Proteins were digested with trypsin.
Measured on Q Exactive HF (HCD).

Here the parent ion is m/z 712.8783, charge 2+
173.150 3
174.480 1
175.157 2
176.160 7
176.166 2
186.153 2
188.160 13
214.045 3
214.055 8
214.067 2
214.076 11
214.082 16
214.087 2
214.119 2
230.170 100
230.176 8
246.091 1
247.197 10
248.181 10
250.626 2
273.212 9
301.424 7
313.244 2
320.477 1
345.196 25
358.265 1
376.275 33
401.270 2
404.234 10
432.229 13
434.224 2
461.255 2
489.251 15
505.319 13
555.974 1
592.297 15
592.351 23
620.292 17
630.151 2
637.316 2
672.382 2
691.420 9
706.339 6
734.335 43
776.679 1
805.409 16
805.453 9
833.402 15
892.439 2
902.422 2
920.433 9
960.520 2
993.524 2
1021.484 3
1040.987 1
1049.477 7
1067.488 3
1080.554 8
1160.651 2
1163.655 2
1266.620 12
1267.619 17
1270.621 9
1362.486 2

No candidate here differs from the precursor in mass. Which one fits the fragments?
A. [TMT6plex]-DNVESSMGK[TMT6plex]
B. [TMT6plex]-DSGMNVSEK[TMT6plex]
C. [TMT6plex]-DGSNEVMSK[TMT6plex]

Option B: [TMT6plex]-DSGMNVSEK[TMT6plex].

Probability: 99%
Fragment annotation: tag ion 230.170; b5 734.335; y1 376.275; b1 345.196; y3 592.351; b4 620.292; a6 805.409; b3 489.251; a4 592.297; b6 833.402; y2 505.319; b2 432.229; a2 404.234; y4 691.420; b7 920.433; y8 1080.554; b8 1049.477; a5 706.339; a8 1021.484; a3 461.255; b7-H2O 902.422; y7 993.524; NV internal 214.119; a7 892.439; MN internal 246.091; y1-H2O 358.265